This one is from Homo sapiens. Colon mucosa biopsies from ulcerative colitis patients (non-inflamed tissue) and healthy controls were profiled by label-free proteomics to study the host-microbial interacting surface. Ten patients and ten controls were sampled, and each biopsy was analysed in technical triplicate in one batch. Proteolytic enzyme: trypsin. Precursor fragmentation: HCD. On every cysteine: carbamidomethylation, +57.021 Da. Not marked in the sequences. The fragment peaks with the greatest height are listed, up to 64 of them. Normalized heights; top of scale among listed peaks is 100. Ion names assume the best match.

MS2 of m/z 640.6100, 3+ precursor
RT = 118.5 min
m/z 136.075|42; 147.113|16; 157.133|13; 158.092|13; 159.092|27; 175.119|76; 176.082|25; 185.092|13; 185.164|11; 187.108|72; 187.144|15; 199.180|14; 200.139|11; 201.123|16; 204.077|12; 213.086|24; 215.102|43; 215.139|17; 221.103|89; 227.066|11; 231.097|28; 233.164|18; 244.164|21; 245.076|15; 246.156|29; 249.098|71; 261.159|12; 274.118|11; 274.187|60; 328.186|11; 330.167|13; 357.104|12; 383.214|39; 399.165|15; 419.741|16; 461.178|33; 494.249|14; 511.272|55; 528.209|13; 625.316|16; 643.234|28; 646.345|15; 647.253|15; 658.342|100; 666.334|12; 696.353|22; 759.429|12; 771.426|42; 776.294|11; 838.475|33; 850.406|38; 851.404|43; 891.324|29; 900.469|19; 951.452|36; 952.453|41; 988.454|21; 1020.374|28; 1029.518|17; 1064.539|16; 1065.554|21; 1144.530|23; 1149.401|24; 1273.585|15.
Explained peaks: 175.119 [y(1) +R], 246.156 [y(2) +A], 383.214 [y(3) +H], 511.272 [y(4) +Q], 658.342 [y(5) +F], 771.426 [y(6) +L], 900.469 [y(7) +E], 1029.518 [y(8) +E], 1144.530 [y(9) +D], 1273.585 [y(10) +E], 249.098 [b(2) +[Gln->pyro-Glu]-QH], 461.178 [b(4) +PD], 647.253 [b(5) +W], 776.294 [b(6) +E], 891.324 [b(7) +D], 1020.374 [b(8) +E], 1149.401 [b(9) +E], 158.092 [y(1)-NH3], 494.249 [y(4)-NH3], 221.103 [a(2)], 185.092 [internal PD-CO], 213.086 [internal PD], 227.066 [internal ED-H2O], 233.164 [internal LF-CO], 245.076 [internal ED], 261.159 [internal LF], 399.165 [internal PDW], 528.209 [internal PDWE], 643.234 [internal PDWED], 159.092 [Imm-W]
Rank 1: [Gln->pyro-Glu]-QHPDWEDEELFQHAR - very likely
Modifications: cyclisation to pyroglutamate on the N-terminus
Formula: C85H114N24O28
Order not shown by the fragments: Q1-H2, P3-D4